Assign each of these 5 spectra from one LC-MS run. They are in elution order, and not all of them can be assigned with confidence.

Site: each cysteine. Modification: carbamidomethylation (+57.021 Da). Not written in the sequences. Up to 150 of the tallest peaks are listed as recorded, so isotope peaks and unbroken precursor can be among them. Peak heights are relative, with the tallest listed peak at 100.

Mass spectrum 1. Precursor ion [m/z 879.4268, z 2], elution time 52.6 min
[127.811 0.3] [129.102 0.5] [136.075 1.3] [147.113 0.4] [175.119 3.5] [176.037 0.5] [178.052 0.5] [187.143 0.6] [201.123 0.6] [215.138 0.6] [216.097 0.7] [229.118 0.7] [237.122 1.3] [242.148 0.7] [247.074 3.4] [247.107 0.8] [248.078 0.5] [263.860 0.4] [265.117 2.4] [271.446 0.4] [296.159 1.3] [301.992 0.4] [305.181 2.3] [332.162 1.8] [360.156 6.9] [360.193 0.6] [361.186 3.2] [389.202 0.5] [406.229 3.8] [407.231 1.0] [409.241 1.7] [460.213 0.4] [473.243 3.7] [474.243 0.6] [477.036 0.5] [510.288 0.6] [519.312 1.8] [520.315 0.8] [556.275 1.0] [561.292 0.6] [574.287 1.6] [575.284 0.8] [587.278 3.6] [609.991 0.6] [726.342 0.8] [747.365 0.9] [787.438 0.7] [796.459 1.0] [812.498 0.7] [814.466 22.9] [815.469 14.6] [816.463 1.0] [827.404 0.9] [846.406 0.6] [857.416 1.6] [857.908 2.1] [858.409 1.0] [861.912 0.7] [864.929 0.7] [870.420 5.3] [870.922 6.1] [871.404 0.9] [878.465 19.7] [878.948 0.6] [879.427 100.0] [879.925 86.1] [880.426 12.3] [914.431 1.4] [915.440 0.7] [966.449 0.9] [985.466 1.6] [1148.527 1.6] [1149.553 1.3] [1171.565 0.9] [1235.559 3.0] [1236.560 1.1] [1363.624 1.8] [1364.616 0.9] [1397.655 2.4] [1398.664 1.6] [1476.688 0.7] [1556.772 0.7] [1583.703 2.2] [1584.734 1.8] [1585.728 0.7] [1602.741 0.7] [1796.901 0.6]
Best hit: YTIQSYASTRPEGER (confidence 0.85)
Calculated mass: 1756.8380 Da; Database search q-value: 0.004; Order not fixed by the main ion series: Y1-T2, I3-A7, T9-R10, P11-E12, G13-E14
What each peak is: 175.119 is y1, 361.186 is y3, 587.278 is y5, 747.365 is y13++, 265.117 is b2, 827.404 is b7, 914.431 is b8, 1171.565 is b10, 1397.655 is b12, 1583.703 is b14, 726.342 is y6-NH3, 985.466 is y9-NH3, 1148.527 is y10-NH3, 574.287 is y10-H2O++, 1235.559 is y11-NH3, 1363.624 is y12-NH3, 1476.688 is y13-NH3, 247.107 is b2-H2O, 360.193 is b3-H2O, 237.122 is a2, 870.420 is prec-H2O++, 879.427 is prec++, 136.075 is immonium Y, 870.922 is prec-H2O++ iso1, 879.925 is prec++ iso1, 880.426 is prec++ iso2, 915.440 is b8 iso1, 1236.560 is y11-NH3 iso1, 1364.616 is y12-NH3 iso1, 1398.664 is b12 iso1

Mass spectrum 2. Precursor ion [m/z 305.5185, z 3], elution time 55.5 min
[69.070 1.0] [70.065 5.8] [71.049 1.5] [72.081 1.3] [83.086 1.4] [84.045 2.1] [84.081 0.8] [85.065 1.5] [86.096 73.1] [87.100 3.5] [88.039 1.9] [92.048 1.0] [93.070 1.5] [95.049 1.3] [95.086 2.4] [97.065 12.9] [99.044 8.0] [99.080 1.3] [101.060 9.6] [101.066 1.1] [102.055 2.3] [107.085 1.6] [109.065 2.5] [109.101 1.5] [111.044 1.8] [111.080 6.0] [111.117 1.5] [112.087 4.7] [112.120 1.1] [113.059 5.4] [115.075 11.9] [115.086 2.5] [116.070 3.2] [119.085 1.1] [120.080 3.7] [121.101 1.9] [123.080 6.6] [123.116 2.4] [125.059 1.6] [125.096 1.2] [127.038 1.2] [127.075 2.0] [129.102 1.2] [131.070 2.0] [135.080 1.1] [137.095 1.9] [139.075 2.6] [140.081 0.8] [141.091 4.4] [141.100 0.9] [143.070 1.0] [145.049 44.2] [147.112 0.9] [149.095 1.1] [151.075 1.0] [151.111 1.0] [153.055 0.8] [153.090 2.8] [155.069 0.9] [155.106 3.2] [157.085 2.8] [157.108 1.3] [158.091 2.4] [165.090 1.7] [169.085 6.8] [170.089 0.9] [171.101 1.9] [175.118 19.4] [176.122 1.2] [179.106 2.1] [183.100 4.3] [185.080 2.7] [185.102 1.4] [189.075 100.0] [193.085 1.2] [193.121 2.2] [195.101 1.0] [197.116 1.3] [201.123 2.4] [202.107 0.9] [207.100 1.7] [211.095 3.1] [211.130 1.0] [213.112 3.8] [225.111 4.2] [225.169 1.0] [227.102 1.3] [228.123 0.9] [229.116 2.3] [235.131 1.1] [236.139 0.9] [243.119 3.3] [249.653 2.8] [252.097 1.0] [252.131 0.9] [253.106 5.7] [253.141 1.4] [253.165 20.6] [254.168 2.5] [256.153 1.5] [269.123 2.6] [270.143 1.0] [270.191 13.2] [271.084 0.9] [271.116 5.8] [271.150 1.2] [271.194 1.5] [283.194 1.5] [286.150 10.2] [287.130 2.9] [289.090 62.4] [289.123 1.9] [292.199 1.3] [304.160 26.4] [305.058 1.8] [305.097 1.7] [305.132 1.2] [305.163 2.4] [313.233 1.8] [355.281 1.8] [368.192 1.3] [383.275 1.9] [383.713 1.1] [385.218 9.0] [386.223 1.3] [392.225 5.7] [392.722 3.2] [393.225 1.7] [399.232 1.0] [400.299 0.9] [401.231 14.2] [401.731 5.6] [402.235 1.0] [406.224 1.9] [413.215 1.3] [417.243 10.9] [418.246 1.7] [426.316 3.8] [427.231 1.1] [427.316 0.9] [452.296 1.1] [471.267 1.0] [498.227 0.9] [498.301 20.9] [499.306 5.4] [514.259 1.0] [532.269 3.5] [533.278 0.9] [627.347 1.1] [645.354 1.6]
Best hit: unassigned

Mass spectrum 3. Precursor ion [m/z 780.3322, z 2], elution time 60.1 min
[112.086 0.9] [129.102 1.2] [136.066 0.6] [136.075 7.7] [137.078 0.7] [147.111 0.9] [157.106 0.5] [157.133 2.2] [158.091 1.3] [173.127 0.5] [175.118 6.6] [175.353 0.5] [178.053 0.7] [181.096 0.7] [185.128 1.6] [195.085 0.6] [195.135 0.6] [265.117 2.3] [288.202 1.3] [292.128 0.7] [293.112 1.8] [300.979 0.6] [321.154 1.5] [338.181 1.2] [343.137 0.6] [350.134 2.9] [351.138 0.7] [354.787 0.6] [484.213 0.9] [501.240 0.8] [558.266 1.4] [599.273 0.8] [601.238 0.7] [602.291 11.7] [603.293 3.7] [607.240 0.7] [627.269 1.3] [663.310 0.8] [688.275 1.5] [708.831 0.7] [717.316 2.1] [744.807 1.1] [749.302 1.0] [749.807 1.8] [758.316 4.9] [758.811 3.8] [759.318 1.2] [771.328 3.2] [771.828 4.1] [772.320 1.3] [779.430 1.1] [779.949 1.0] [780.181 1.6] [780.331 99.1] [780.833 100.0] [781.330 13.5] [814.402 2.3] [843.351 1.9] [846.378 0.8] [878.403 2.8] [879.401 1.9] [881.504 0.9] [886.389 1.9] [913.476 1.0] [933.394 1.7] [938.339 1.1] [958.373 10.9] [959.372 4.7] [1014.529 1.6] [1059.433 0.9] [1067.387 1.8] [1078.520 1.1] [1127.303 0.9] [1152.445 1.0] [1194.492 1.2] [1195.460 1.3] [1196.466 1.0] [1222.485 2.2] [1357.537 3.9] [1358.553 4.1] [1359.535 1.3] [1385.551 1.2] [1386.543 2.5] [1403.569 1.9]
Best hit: ALYQESEDTYYR with a sodium ion in place of a proton (+21.982 Da); the site is not settled (confidence 0.90)
What each peak is: 175.118 is y1, 338.181 is y2, 501.240 is y3, 602.291 is y4, 717.316 is y5, 933.394 is y7, 688.275 is y10++, 744.807 is y11++, 185.128 is b2, 627.269 is b5, 843.351 is b7, 958.373 is b8, 1059.433 is b9, 1222.485 is b10, 1385.551 is b11, 157.106 is y1-H2O, 158.091 is y1-NH3, 321.154 is y2-NH3, 484.213 is y3-NH3, 1067.387 is y8-NH3, 1195.460 is y9-NH3, 1357.537 is y10-H2O, 157.133 is a2, 1194.492 is a10, 771.328 is prec-H2O++, 771.828 is prec-NH3++, 780.331 is prec++, 265.117 is internal TY, 292.128 is internal YQ, 112.086 is immonium R-NH3, 136.075 is immonium Y, 137.078 is immonium Y iso1, 603.293 is y4 iso1, 780.833 is prec++ iso1, 781.330 is prec++ iso2, 959.372 is b8 iso1, 1196.466 is y9-NH3 iso1

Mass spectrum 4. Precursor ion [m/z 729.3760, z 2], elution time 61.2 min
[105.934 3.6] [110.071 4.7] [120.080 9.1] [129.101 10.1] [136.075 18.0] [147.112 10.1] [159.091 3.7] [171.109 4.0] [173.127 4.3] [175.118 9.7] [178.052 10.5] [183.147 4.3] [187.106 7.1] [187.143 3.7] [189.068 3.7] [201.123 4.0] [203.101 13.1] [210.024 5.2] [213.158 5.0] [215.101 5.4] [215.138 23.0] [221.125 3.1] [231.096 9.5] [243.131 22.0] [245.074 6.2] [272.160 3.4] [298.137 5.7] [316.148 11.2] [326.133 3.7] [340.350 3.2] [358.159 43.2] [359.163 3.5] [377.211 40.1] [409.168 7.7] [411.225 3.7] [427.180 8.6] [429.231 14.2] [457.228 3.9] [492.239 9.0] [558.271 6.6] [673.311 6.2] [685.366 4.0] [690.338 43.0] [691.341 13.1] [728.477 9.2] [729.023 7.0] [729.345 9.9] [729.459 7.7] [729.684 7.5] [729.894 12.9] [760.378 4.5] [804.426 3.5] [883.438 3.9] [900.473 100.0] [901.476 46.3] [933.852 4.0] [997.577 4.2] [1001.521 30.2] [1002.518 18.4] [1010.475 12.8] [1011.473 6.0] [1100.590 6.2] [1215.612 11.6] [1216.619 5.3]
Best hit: IEDVTPIPTD[+14.0157]STR (confidence 0.75); IEDVTPIPTDSTR[+14.0157] (confidence 0.05)
The doubt is over which residue is modified.
What each peak is for the first candidate: 175.118 is y1, 492.239 is y4, 690.338 is y6, 900.473 is y8, 1001.521 is y9, 1100.590 is y10, 1215.612 is y11, 243.131 is b2, 358.159 is b3, 457.228 is b4, 558.271 is b5, 673.311 is y6-NH3, 883.438 is y8-NH3, 215.138 is a2, 429.231 is a4, 173.127 is internal VT-CO, 187.106 is internal DV-CO, 201.123 is internal VT, 203.101 is internal TD[+14.0157]-CO, 215.101 is internal DV, 231.096 is internal TD[+14.0157], 245.074 is internal ED, 298.137 is internal DVT-H2O, 316.148 is internal DVT, 359.163 is b3 iso1, 691.341 is y6 iso1, 901.476 is y8 iso1, 1002.518 is y9 iso1, 1216.619 is y11 iso1

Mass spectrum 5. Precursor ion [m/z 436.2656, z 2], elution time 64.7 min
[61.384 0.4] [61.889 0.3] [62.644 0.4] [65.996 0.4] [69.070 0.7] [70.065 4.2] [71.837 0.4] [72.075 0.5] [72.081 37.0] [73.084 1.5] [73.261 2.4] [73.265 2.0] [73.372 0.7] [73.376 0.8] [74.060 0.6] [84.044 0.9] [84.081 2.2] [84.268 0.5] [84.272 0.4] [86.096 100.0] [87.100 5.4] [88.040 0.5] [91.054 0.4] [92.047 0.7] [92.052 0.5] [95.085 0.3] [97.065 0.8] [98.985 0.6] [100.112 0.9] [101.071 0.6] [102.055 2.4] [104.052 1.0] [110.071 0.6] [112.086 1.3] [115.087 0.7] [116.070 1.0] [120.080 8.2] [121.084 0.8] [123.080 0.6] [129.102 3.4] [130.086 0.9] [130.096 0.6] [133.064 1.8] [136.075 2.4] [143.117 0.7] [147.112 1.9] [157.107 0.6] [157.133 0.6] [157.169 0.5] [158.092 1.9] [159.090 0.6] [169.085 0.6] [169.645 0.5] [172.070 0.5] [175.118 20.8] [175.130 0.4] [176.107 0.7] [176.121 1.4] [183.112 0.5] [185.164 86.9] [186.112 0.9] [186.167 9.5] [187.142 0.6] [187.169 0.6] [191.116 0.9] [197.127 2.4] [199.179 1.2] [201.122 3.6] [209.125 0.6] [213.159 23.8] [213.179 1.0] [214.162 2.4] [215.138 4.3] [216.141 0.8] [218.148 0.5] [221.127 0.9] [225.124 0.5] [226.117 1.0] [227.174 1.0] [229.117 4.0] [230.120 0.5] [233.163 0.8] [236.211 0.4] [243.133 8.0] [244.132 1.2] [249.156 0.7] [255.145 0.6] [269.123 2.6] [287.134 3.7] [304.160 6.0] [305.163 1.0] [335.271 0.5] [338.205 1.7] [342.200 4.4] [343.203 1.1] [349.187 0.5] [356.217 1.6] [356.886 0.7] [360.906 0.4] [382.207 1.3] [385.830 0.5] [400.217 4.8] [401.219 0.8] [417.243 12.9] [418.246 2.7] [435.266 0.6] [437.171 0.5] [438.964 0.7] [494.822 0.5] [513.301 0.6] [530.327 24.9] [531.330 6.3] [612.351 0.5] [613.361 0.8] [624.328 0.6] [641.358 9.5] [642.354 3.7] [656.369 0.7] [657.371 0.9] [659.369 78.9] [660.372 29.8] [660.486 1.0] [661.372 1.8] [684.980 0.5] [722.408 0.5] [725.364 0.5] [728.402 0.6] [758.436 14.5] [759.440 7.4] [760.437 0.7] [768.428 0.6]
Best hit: unassigned

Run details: Metaproteomics of free-living bacterioplankton (0.2–3 µm) during a North Sea spring phytoplankton bloom, sampled at 7 am and 9 pm on three consecutive days to resolve semi-diurnal changes, plus single morning samples six days before and four days after to capture longer-term changes. Each filter was analysed in replicate by gel fractionation LC-MS/MS. Conditions of this sample: organism: bacterioplankton community (unclassified bacteria); material: seawater, 0.2-3 µm filter fraction (free-living bacteria); setting: coastal North Sea, 1 m depth, spring phytoplankton bloom; time: sampling day 7; time of day: 9 pm (late); fraction: gel slice 19. Cleavage enzyme: trypsin. The mass spectrometer used was Q Exactive, with HCD as the fragmentation method.